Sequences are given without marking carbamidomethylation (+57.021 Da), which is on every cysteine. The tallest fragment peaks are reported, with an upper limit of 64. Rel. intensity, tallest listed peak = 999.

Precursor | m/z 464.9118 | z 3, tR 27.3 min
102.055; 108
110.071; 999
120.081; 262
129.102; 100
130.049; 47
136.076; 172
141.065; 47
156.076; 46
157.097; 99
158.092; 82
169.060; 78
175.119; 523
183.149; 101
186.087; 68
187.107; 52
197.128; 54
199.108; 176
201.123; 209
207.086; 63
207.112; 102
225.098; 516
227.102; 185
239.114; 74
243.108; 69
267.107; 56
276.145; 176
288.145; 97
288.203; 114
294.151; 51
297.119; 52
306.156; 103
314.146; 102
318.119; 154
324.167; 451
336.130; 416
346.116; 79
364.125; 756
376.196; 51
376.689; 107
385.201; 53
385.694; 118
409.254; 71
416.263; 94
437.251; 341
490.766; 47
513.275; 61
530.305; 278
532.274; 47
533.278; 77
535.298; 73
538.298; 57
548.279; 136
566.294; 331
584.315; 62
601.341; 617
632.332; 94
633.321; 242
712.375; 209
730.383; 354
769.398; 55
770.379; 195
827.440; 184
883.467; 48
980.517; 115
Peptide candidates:
1) HSVLEPEANQIR (confidence 99%)
Chemical formula: C59H97N19O20
Calculated monoisotopic mass: 1391.7157 Da
Error: -1.5 ppm
Matched intensity: 58%
Cleavages seen: 10 of 11
Measured neutral mass: 1391.714 Da
Order taken from the database: H1-S2
Marked peaks: 175.119 y1 | 288.203 y2 | 416.263 y3 | 530.305 y4 | 601.341 y5 | 730.383 y6 | 827.440 y7 | 225.098 b2 | 324.167 b3 | 437.251 b4 | 566.294 b5 | 158.092 y1-NH3 | 513.275 y4-NH3 | 584.315 y5-NH3 | 712.375 y6-H2O | 207.086 b2-H2O | 306.156 b3-H2O | 548.279 b5-H2O | 409.254 a4 | 538.298 a5 | 186.087 internal-AN | 187.107 internal-SV | 199.108 internal-EP-CO | 227.102 internal-EP | 243.108 internal-NQ | 314.146 internal-ANQ | 102.055 E immonium | 110.071 H immonium

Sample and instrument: The sample: run type: standard. Fragmentation technique: HCD. Source: synthetic peptides.